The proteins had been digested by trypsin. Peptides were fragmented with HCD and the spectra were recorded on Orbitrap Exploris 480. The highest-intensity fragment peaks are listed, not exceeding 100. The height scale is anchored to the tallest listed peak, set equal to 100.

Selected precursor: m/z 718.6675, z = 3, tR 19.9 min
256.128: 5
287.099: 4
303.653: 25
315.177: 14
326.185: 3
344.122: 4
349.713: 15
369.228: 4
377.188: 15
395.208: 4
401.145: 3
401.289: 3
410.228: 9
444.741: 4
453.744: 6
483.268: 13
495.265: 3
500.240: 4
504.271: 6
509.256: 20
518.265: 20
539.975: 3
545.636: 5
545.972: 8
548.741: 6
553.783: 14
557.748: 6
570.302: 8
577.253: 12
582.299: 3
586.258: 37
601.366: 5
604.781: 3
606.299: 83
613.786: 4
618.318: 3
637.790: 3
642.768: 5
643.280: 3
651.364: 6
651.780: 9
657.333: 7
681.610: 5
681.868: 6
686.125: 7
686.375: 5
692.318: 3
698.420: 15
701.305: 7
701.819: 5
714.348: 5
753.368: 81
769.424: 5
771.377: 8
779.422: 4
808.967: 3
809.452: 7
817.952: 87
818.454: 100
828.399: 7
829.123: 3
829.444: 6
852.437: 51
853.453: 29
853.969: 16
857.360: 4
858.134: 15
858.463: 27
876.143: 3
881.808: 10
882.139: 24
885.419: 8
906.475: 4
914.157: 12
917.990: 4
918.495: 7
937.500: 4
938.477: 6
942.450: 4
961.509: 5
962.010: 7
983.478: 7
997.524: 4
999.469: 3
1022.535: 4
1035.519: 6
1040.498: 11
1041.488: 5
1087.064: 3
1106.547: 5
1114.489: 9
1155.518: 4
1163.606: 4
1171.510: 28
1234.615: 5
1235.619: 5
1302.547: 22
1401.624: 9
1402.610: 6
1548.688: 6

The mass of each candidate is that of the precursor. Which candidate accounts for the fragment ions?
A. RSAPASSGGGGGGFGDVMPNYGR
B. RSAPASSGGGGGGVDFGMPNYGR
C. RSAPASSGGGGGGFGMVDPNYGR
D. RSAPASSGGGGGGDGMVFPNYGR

Candidate D, RSAPASSGGGGGGDGMVFPNYGR.

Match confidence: high
Marked peaks: 256.128 int SAP, 287.099 int GGGD, 303.653 y5 2+, 315.177 b3, 377.188 y6 2+, 395.208 y3, 483.268 b5, 500.240 b13 2+, 548.741 b14-H2O 2+, 557.748 b14 2+, 570.302 b6, 577.253 b15-H2O 2+, 586.258 b15 2+, 606.299 y5, 642.768 b16-H2O 2+, 651.780 b16 2+, 657.333 b7, 692.318 y14 2+, 701.305 b17 2+, 714.348 b8, 753.368 y6, 771.377 b9, 828.399 b10, 852.437 y7, 885.419 b11, 942.450 b12, 983.478 y8, 999.469 b13, 1040.498 y9, 1114.489 b14, 1155.518 y10, 1171.510 b15, 1302.547 b16, 1401.624 b17, 1548.688 b18